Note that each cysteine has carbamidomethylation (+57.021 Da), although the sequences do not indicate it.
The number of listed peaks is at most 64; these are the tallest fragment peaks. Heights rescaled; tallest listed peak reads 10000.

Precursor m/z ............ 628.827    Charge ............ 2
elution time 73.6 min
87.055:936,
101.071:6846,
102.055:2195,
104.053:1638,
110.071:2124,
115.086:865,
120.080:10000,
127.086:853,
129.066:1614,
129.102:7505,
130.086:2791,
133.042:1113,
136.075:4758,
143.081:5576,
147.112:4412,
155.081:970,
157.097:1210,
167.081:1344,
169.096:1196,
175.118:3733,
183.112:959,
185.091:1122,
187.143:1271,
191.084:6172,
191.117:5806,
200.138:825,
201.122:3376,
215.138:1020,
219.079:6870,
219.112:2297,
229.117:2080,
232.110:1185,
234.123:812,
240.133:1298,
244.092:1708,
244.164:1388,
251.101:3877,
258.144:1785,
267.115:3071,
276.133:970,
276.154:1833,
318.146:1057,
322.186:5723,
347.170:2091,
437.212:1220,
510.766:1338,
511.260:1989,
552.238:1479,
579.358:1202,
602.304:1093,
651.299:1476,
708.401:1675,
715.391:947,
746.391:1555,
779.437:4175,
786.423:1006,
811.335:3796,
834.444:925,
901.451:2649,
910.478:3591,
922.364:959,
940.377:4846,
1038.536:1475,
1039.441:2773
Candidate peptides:
1. AFQMAEYLRK 0.99
Modifications: none
Formula: C57H89N15O15S
Calculated monoisotopic mass: 1255.6383 Da
Share of listed intensity explained: 41%
Cleavages seen: 6 of 9
From protein: Profilin (pfn2, A0A671Z4F9)
Protein's organism: Sparus aurata
Matched peaks:
87.055:936 (none),
101.071:6846 (immonium Q),
102.055:2195 (immonium E),
104.053:1638 (immonium M),
110.071:2124 (none),
115.086:865 (none),
120.080:10000 (immonium F),
127.086:853 (none),
129.066:1614 (none),
129.102:7505 (y1-H2O),
130.086:2791 (y1-NH3),
133.042:1113 (none),
136.075:4758 (immonium Y),
143.081:5576 (none),
147.112:4412 (y1),
155.081:970 (none),
157.097:1210 (none),
167.081:1344 (none),
169.096:1196 (none),
175.118:3733 (none),
183.112:959 (none),
185.091:1122 (none),
187.143:1271 (none),
191.084:6172 (none),
191.117:5806 (a2),
200.138:825 (none),
201.122:3376 (none),
215.138:1020 (none),
219.079:6870 (none),
219.112:2297 (b2),
229.117:2080 (none),
232.110:1185 (none),
234.123:812 (none),
240.133:1298 (none),
244.092:1708 (none),
244.164:1388 (none),
251.101:3877 (none),
258.144:1785 (none),
267.115:3071 (none),
276.133:970 (none),
276.154:1833 (none),
318.146:1057 (none),
322.186:5723 (none),
347.170:2091 (b3),
437.212:1220 (none),
510.766:1338 (y8-H2O^2+),
511.260:1989 (y8-NH3^2+),
552.238:1479 (none),
579.358:1202 (y4),
602.304:1093 (none),
651.299:1476 (none),
708.401:1675 (y5),
715.391:947 (none),
746.391:1555 (none),
779.437:4175 (y6),
786.423:1006 (none),
811.335:3796 (none),
834.444:925 (none),
901.451:2649 (none),
910.478:3591 (y7),
922.364:959 (none),
940.377:4846 (none),
1038.536:1475 (y8),
1039.441:2773 (none)
Likely co-fragmented peptide: SMVECVDDFR, 2+, precursor 629.27. Ions: y1 175.12, b2 219.08, b3 318.15, y2 322.19, y3 437.21, y4 552.24, y6 811.34, y7 940.38, y8 1039.44

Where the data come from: The biological material was derived from Sparus aurata. The protease used was trypsin. For these measurements the instrument was Q Exactive.